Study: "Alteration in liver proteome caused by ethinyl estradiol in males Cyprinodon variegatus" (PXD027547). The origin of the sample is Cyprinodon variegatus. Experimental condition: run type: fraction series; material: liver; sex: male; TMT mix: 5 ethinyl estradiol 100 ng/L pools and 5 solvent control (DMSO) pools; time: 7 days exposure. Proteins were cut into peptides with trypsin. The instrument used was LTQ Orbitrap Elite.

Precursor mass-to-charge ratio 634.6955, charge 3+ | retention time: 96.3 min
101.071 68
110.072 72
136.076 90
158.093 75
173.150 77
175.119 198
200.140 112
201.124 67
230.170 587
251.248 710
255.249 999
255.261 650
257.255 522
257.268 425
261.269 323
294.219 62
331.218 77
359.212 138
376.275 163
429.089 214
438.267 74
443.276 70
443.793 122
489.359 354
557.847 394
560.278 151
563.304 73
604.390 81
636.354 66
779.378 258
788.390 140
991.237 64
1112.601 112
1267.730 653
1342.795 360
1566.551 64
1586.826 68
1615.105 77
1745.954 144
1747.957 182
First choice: (+229.16)-K(+229.16)LGELDLDEQQR - 90%
Mods: a TMT 6/10/11-plex tag on the N-terminus and a TMT 6/10/11-plex tag on K1; Theoretical neutral mass: 1901.0624 Da; Mass error: +1.2 ppm; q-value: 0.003; Protein match: Dual specificity mitogen-activated protein kinase kinase 2 (A0A3Q2D8C9); Location: 39-50; Precursor neutral mass: 1901.065 Da; Order not fixed by the main ion series: L2-E4, L5-D6, L7-D8, E9-Q11
Annotated peaks:
101.071 68 Q immonium
110.072 72 ?
136.076 90 ?
158.093 75 y1-NH3
173.150 77 ?
175.119 198 y1
200.140 112 ?
201.124 67 ?
230.170 587 cleaved tag
251.248 710 ?
255.249 999 ?
255.261 650 ?
257.255 522 ?
257.268 425 ?
261.269 323 ?
294.219 62 b1^2
331.218 77 ?
359.212 138 ?
376.275 163 ?
429.089 214 ?
438.267 74 ?
443.276 70 ?
443.793 122 b4^2
489.359 354 ?
557.847 394 b6^2
560.278 151 y4
563.304 73 ?
604.390 81 ?
636.354 66 ?
779.378 258 ?
788.390 140 y6
991.237 64 ?
1112.601 112 ?
1267.730 653 ?
1342.795 360 b8
1566.551 64 ?
1586.826 68 ?
1615.105 77 ?
1745.954 144 ?
1747.957 182 ?